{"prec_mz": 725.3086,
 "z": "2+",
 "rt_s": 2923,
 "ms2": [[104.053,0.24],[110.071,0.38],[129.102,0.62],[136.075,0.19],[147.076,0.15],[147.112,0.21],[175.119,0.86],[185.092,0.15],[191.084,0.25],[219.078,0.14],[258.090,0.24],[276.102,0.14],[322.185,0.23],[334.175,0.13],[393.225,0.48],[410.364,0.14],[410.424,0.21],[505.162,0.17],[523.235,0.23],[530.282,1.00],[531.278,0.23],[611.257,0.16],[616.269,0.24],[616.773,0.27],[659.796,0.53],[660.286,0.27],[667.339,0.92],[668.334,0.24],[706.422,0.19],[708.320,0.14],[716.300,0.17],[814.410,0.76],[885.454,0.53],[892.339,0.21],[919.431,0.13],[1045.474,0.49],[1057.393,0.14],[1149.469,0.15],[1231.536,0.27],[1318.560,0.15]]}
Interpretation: MSGEC[Carbamidomethyl]AFHHAFR
P(correct): 99%
Formula: C62H88N20O17S2; Cleavages seen: 11 of 11; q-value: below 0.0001; Order not shown by the fragments: none
Annotated peaks: 104.053 immonium M, 110.071 immonium H, 175.119 y1+, 191.084 a2+, 219.078 b2+, 258.090 b3-H2O+, 276.102 b3+, 322.185 y2+, 393.225 y3+, 523.235 y8++, 530.282 y4+, 616.269 y10++, 616.773 y10++ 13C, 659.796 y11++, 667.339 y5+, 716.300 parent-H2O++, 814.410 y6+, 885.454 y7+, 1045.474 y8+, 1057.393 b9+, 1231.536 y10+, 1318.560 y11+

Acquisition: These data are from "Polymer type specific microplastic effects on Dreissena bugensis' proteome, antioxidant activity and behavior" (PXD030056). Organism: Dreissena rostriformis bugensis. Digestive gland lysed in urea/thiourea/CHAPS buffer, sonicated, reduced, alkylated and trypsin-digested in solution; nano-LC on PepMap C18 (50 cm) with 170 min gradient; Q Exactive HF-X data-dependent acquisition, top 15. Conditions of this sample: material: digestive gland. Digestion: trypsin. Data were collected on Q Exactive HF-X.